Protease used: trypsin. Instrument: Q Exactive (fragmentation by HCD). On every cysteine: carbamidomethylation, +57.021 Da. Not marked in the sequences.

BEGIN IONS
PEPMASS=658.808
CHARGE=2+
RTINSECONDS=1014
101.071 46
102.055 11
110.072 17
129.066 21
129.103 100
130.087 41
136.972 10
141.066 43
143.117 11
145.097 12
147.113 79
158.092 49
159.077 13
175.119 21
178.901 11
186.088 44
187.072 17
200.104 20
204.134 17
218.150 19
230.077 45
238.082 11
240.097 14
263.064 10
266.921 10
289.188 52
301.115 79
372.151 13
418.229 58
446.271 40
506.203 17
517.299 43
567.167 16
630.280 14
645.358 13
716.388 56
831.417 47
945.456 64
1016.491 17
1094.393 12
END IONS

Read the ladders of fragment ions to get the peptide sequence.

At charge 2+, a precursor m/z of 658.808 gives a neutral mass of 1315.601 Da.

Start at 19.018 (water plus a proton) and follow the y series from the C-terminus:
y1 147.113: +128.095 = K
y2 218.150: +71.037 = A
y3 289.188: +71.038 = A
y4 418.229: +129.041 = E
y5 517.299: +99.070 = V
y6 645.358: +128.059 = Q
y7 716.388: +71.030 = A
y8 831.417: +115.029 = D
y9 945.456: +114.039 = N
y10 1016.491: +71.035 = A
How far from the last y ion to MH+? 300.12 = a gap (could be H + Y, or N + W, in either order)

b series (read from the N-terminus; start 1.007, a proton):
b? 187.072: +186.065 = a gap (could be W, or A + D, or E + G, in either order)
b? 301.115: +114.043 = N
b? 372.151: +71.036 = A

Partial sequence: [186.065]NANDAQVEAAK.

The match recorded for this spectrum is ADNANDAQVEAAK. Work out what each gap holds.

AD weighs 186.064, for the gap of 186.065.
Calculated mass 1315.600 Da; observed 1315.601 Da.

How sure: high, 99%
Explained peaks: {"147.113": "y1", "218.150": "y2", "289.188": "y3", "418.229": "y4", "517.299": "y5", "645.358": "y6", "716.388": "y7", "831.417": "y8", "945.456": "y9", "1016.491": "y10", "187.072": "b2", "301.115": "b3", "372.151": "b4", "129.103": "y1-H2O", "130.087": "y1-NH3", "159.077": "a2", "158.092": "int(NA-CO)", "186.088": "int(NA)", "200.104": "int(AQ)", "230.077": "int(DN)", "101.071": "imm Q", "102.055": "imm E"}